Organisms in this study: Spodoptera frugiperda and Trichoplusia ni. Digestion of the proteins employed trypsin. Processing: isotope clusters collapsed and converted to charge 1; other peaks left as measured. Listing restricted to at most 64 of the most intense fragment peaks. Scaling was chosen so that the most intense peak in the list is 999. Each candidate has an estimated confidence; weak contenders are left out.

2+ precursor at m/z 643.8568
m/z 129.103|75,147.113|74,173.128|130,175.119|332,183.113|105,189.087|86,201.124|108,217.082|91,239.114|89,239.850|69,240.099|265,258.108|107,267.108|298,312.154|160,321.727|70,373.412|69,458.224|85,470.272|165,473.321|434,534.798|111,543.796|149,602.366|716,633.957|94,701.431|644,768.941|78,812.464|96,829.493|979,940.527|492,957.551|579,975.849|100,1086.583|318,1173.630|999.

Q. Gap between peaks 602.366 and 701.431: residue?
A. The step is 99.065; valine (V) has residue mass 99.068 and matches it.

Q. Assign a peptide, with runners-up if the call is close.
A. LSEQQVEGLKR
ID confidence: 0.99

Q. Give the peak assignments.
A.
| m/z | ion |
|---|---|
| 1173.63 | y10 |
| 829.49 | y7 |
| 602.37 | y5 |
| 701.43 | y6 |
| 957.55 | y8 |
| 940.53 | y8-NH3 |
| 473.32 | y4 |
| 175.12 | y1 |
| 1086.58 | y9 |
| 240.10 | internal EQ-H2O |
| 470.27 | y8-H2O++ |
| 312.15 | b3-H2O |
| 543.80 | y9++ |
| 173.13 | a2 |
| 534.80 | y9-H2O++ |
| 201.12 | b2 |
| 258.11 | internal EQ |
| 183.11 | b2-H2O |
| 812.46 | y7-NH3 |
| 217.08 | internal SE |
| 189.09 | internal SE-CO |
| 458.22 | b4 |

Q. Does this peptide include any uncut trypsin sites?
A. It contains 1, located after K10.

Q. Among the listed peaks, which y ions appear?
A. y1, y4, y5, y6, y7, y8, y9 and y10.

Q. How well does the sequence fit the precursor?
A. With a calculated m/z of 643.8568, the error comes to 0.0 ppm.